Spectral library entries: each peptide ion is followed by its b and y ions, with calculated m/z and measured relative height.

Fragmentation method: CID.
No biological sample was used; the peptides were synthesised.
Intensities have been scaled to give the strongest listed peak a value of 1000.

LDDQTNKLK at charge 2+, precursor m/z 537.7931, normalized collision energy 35
  229.118(90) b2
  260.197(80) y2
  344.145(110) b3
  366.224(70) y6++
  388.292(40) y3
  423.738(1000) y7++
  464.740(20) b8++
  472.204(90) b4
  481.251(300) y8++
  502.335(100) y4
  573.251(20) b5
  603.382(210) y5
  687.294(30) b6
  731.441(120) y6
  815.389(60) b7
  846.468(170) y7
  928.473(200) b8
  961.495(50) y8

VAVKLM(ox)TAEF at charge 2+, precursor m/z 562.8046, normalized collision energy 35
  166.086(90) y1
  171.113(70) b2
  270.181(80) b3
  295.129(170) y2
  366.166(50) y3
  380.225(50) b7++
  398.276(100) b4
  415.744(130) b8++
  428.218(20) y7++
  467.214(230) y4
  477.752(180) y8++
  480.265(1000) b9++
  511.360(120) b5
  513.270(150) y9++
  614.249(90) y5
  658.396(430) b6
  727.333(110) y6
  759.443(170) b7
  830.480(770) b8
  855.428(200) y7
  954.496(330) y8
  959.523(750) b9
  1025.534(40) y9

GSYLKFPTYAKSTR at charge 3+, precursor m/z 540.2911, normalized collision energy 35
  175.119(169) y1
  246.150(92) y4++
  275.155(46) b5++
  276.167(108) y2
  281.669(169) y5++
  308.124(231) b3
  348.689(46) b6++
  363.199(893) y3
  397.216(77) b7++
  413.725(277) y7++
  421.208(215) b4
  447.740(215) b8++
  462.251(985) y8++
  491.294(923) y4
  529.271(231) b9++
  549.303(108) b5
  562.331(769) y5
  599.833(1000) y10++
  628.837(77) b11++
  656.375(1000) y11++
  672.353(92) b12++
  696.372(323) b6
  722.877(139) b13++
  725.394(492) y6
  737.906(554) y12++
  781.422(246) y13++
  793.424(15) b7
  826.442(262) y7
  894.472(154) b8
  923.495(446) y8
  1057.535(77) b9
  1070.563(92) y9
  1128.572(108) b10

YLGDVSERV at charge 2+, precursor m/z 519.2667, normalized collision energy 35
  274.187(20) y2
  277.155(240) b2
  334.176(30) b3
  403.230(40) y3
  437.735(20) y8++
  449.203(80) b4
  460.727(110) b8++
  490.262(240) y4
  548.271(90) b5
  589.330(130) y5
  635.304(10) b6
  704.357(50) y6
  761.379(1000) y7
  874.463(30) y8